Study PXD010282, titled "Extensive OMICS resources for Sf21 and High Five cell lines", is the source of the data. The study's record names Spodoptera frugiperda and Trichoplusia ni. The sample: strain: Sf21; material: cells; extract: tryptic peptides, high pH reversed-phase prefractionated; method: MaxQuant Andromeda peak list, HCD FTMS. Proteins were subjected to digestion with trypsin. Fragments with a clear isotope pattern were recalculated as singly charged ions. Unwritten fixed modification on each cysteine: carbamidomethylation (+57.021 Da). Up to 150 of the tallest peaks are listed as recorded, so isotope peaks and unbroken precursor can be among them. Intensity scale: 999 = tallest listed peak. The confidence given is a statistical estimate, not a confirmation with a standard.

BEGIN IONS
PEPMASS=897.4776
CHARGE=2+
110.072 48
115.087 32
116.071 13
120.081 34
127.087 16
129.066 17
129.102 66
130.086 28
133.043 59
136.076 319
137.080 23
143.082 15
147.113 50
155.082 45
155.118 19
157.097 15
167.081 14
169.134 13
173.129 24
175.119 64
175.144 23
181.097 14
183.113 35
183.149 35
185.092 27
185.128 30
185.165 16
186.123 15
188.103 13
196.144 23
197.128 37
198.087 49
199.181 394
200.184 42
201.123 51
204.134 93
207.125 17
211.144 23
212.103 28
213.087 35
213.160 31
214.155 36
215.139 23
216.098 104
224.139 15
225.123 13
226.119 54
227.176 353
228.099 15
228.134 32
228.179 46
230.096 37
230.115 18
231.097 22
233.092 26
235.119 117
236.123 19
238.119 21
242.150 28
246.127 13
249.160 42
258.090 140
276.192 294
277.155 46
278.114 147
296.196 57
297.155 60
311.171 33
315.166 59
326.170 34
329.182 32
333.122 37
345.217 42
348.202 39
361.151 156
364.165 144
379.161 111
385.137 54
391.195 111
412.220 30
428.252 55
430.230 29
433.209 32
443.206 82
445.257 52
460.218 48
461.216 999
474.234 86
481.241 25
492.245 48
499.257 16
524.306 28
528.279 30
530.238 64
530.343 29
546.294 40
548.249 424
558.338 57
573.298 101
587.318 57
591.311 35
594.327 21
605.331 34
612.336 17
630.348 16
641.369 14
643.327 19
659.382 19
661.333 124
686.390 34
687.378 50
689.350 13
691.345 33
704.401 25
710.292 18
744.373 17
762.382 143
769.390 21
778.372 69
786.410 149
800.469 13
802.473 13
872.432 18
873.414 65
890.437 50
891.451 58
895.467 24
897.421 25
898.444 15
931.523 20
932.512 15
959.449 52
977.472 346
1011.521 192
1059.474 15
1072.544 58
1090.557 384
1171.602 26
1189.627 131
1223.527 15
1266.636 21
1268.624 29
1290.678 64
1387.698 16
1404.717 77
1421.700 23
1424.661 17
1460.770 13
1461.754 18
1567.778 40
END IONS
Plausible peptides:
1. ILYNTVLSQTLSPCGK, confident
Mods: only the fixed ones | Calculated mass: 1792.9393 Da | Precursor mass error: +0.7 ppm | Share of listed intensity explained: 68% | Neutral mass: 1792.941 Da | Residues whose order the peaks leave open: none
Explained peaks:
  461.216 y4
  548.249 y5
  199.181 a2
  1090.557 y10
  227.176 b2
  977.472 y9
  136.076 immonium Y
  361.151 internal-YNT-H2O
  278.114 internal-YN
  364.165 y3
  762.382 y7
  258.090 internal-PC
  1189.627 y11
  661.333 y6
  379.161 internal-YNT
  391.195 internal-LYN
  216.098 internal-NT
  204.134 y2
  443.206 y4-H2O
  1404.717 y13
  129.102 y1-H2O
  873.414 y8-NH3
  530.238 y5-H2O
  1290.678 y12
  297.155 internal-NTV-H2O
  133.043 immonium C(cam)
  315.166 internal-NTV
  1072.544 y10-H2O
  587.318 b5-H2O
  428.252 internal-NTVL
  201.123 internal-TV
  890.437 y8
  687.378 b6-NH3
  147.113 y1
  198.087 internal-NT-H2O
  492.245 internal-LYNT
  228.179 b2 iso1
  277.155 internal-LY
  249.160 internal-LY-CO
  200.184 a2 iso1
  1567.778 y14
  197.128 internal-TL-H2O
  230.096 internal-PC-CO
  183.113 internal-TV-H2O
  605.331 b5
  686.390 b6-H2O
  311.171 internal-LSQ-H2O
  329.182 internal-LSQ
  213.160 internal-VL
  430.230 internal-LSQT
  130.086 y1-NH3
  212.103 internal-QT-H2O
  185.092 internal-SP
  704.401 b6
  173.129 internal-TV-CO
  215.139 internal-TL
  137.080 immonium Y iso1
  643.327 y6-H2O
  872.432 y8-H2O
  230.115 internal-QT
  744.373 y7-H2O
  1387.698 y13-NH3
  185.165 internal-VL-CO
  186.123 y2-H2O
  157.097 internal-SP-CO
  167.081 internal-SP-H2O
  188.103 internal-NT-CO